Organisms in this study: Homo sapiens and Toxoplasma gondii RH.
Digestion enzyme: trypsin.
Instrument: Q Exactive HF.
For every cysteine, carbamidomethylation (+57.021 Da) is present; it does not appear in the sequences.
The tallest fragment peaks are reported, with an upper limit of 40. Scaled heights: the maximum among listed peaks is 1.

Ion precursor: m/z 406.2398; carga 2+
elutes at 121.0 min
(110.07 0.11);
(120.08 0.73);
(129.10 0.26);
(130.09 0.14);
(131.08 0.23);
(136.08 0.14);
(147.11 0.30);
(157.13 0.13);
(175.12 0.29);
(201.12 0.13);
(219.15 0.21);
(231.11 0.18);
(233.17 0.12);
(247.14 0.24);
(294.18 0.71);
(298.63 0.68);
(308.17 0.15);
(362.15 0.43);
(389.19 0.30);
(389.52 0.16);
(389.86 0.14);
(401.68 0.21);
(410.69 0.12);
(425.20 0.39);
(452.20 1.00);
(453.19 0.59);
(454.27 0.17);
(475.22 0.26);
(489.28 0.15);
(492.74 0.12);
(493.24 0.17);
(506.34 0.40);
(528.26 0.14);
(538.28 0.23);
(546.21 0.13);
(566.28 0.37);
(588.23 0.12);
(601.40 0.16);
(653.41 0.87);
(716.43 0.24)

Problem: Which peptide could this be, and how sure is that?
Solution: {"SAFVIFK": "95%"}

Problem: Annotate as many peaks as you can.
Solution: 147.11 -> y1+, 294.18 -> y2+, 506.34 -> y4+, 653.41 -> y5+, 129.10 -> y1-H2O+, 130.09 -> y1-NH3+, 131.08 -> a2+, 120.08 -> immonium F